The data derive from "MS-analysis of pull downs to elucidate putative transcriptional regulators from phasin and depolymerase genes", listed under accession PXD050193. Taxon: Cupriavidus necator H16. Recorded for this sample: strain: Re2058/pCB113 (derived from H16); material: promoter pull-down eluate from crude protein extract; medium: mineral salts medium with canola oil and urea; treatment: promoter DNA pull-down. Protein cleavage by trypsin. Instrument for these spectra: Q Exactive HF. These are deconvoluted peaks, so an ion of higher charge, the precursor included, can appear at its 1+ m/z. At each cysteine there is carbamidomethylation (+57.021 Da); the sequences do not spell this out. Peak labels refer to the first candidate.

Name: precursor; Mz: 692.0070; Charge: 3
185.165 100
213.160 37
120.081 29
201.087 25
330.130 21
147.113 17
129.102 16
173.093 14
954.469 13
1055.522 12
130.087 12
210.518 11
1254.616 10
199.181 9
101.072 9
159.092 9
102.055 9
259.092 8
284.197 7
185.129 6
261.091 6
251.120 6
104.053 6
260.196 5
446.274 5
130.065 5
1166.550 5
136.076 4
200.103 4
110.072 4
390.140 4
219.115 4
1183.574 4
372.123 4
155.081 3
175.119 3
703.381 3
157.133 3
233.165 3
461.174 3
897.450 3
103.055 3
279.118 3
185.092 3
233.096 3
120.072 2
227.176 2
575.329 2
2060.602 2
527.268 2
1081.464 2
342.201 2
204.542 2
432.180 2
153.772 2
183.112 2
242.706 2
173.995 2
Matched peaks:
147.113 → y1
260.196 → y2
446.274 → y3
575.329 → y4
703.381 → y6
897.450 → y8
954.469 → y9
1055.522 → y10
1183.574 → y11
1254.616 → y12
213.160 → b2
284.197 → b3
129.102 → y1-18
130.087 → y1-17
1166.550 → y11-17
185.165 → a2
157.133 → int(IA-28)
173.093 → int(AE-28)
185.129 → int(IA)
200.103 → int(AQ)
201.087 → int(AE)
233.096 → int(EM-28)
259.092 → int(EE)
261.091 → int(EM)
330.130 → int(AEE)
101.072 → Q immonium
102.055 → E immonium
104.053 → M immonium
110.072 → H immonium
120.081 → F immonium
159.092 → W immonium
Assignment: VIAEEMFAQTGGHGAEWLK, firm, 99%
Elemental formula: C93H140N24O28S | Monoisotopic mass: 2072.9990 Da | Error: +0.1 ppm | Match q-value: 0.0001 | Organism: Cupriavidus necator | Neutral mass: 2072.999 Da